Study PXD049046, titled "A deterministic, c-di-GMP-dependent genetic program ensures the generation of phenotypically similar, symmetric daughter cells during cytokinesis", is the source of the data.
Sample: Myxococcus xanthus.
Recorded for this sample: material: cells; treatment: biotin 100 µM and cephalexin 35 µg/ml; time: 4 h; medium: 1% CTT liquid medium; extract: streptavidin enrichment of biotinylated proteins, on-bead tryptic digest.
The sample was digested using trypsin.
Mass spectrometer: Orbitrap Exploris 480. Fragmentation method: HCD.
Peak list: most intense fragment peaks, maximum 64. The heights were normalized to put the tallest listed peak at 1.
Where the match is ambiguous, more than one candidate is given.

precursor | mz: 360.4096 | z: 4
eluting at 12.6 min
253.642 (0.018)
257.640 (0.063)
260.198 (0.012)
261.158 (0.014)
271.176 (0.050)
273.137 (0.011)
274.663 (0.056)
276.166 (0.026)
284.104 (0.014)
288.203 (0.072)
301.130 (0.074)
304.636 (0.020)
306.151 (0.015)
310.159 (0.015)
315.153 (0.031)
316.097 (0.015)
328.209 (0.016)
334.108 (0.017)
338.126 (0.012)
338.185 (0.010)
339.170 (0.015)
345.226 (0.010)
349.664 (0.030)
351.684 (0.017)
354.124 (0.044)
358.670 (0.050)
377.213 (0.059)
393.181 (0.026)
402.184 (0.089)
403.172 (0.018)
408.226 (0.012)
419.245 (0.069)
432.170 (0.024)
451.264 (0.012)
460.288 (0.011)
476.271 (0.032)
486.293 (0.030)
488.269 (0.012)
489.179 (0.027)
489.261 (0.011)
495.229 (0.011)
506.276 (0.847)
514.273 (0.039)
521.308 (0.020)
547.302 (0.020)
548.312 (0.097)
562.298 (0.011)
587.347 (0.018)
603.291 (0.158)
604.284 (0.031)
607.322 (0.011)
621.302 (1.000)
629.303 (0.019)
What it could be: {"YHMGFSSDHTTR": "near certain, 99%"}
Modifications: none | Chemical formula: C61H87N19O20S | Monoisotopic mass: 1437.6095 Da | Precursor error: -0.2 ppm | Matched intensity: 17% | Cleavages seen: 8 of 11
Labelled peaks:
y2: 276.166
y3: 377.213
y4: 514.273
y4++: 257.640
y5: 629.303
y5++: 315.153
y6++: 358.670
y7++: 402.184
b2: 301.130
b3: 432.170
y5-H2O++: 306.151
y6-H2O++: 349.664
y7-H2O++: 393.181
y9-H2O++: 495.229
a2: 273.137